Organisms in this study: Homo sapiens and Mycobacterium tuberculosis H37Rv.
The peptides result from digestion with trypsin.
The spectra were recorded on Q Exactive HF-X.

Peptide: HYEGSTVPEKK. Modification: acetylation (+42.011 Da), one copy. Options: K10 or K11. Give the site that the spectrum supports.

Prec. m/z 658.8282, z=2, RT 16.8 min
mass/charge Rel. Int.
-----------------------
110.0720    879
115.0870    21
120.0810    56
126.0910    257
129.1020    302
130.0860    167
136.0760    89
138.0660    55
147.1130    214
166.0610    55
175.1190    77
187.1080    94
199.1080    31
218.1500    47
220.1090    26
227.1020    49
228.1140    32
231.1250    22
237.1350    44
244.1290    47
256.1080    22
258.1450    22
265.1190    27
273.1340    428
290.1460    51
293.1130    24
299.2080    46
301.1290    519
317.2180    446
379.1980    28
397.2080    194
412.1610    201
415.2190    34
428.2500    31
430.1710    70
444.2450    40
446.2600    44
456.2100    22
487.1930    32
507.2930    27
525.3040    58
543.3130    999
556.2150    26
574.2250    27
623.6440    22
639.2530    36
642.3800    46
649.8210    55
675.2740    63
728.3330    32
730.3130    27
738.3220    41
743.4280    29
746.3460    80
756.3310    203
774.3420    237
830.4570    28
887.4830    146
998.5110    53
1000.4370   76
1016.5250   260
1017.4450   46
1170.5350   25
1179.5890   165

The modification sits at K10, so the peptide is HYEGSTVPEK(ac)K. Checked against y1 at 147.1130 and b10 at 1170.5350: K10 fits, no fit for K11.

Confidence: good
Peaks accounted for: 147.1130 y1, 317.2180 y2, 446.2600 y3, 543.3130 y4, 642.3800 y5, 743.4280 y6, 830.4570 y7, 887.4830 y8, 444.2450 y8++, 1016.5250 y9, 1179.5890 y10, 301.1290 b2, 430.1710 b3, 487.1930 b4, 574.2250 b5, 675.2740 b6, 774.3420 b7, 1000.4370 b9, 1170.5350 b10, 129.1020 y1-H2O, 130.0860 y1-NH3, 299.2080 y2-H2O, 428.2500 y3-H2O, 525.3040 y4-H2O, 998.5110 y9-H2O, 412.1610 b3-H2O, 556.2150 b5-H2O, 756.3310 b7-H2O, 273.1340 a2, 746.3460 a7, 649.8210 prec-H2O++, 199.1080 internal-PE-CO, 227.1020 internal-PE, 265.1190 internal-YE-CO, 293.1130 internal-YE, 379.1980 internal-PEK(ac)-H2O, 397.2080 internal-PEK(ac), 110.0720 immonium H, 126.0910 immonium K(ac)-NH3, 136.0760 immonium Y